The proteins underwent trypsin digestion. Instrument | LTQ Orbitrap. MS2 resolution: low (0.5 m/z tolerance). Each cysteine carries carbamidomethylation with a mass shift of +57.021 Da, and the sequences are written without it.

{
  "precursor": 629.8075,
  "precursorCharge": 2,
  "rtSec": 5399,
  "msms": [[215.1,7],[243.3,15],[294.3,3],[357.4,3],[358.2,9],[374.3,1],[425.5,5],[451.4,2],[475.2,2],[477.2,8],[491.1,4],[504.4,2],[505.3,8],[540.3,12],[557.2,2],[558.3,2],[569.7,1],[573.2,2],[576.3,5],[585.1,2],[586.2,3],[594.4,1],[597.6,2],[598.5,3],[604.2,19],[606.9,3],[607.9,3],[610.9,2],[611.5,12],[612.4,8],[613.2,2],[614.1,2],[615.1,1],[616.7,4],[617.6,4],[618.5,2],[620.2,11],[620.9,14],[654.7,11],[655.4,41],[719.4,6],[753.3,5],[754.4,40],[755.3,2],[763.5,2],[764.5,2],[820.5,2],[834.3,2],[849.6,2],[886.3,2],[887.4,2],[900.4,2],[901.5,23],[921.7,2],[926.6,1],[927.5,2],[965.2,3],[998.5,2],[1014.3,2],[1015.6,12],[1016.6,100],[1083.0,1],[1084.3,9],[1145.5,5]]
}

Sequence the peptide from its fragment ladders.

A neutral mass of 1257.600 Da follows from the precursor at m/z 629.8075 with charge 2+.

y series, read from the C-terminus, beginning at water plus a proton (19.018):
y2 294.3: +275.3 = possibly C(+57.02) + D, or F + K/Q, or K/Q + M(+15.99) (order not shown)
y3 425.5: +131.2 = M
y4 540.3: +114.8 = D
y5 655.4: +115.1 = D
y6 754.4: +99.0 = V
y7 901.5: +147.1 = F
y8 1016.6: +115.1 = D
y9 1145.5: +128.9 = E
The gap from the last y ion to the whole peptide (MH+) is 113.1, which corresponds to L/I

b series, read from the N-terminus, starting from a proton (1.007):
b2 243.3: +242.3 = possibly E + L/I, or K/Q + N (order not shown)
b3 358.2: +114.9 = D
b4 505.3: +147.1 = F
b5 604.2: +98.9 = V
b6 719.4: +115.2 = D

Together the steps give LEDFVDDM<275.3>, with each open stretch written as its mass. Each L may be isoleucine.

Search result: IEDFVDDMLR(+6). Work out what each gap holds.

- LR(+6): calculated 275.205, observed 275.3
Calculated mass 1257.601 Da; observed 1257.600 Da.

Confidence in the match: very high
Fragment ions: a2 215.1, b2 243.3, y2 294.3, b3 358.2, y3 425.5, y7²⁺ 451.4, a4 477.2, b4 505.3, y4 540.3, a5 576.3, b5 604.2, precursor-H2O²⁺ 620.9, y5 655.4, b6 719.4, y6 754.4, y6 isotope 755.3, y7 901.5, y8 1016.6, y9 1145.5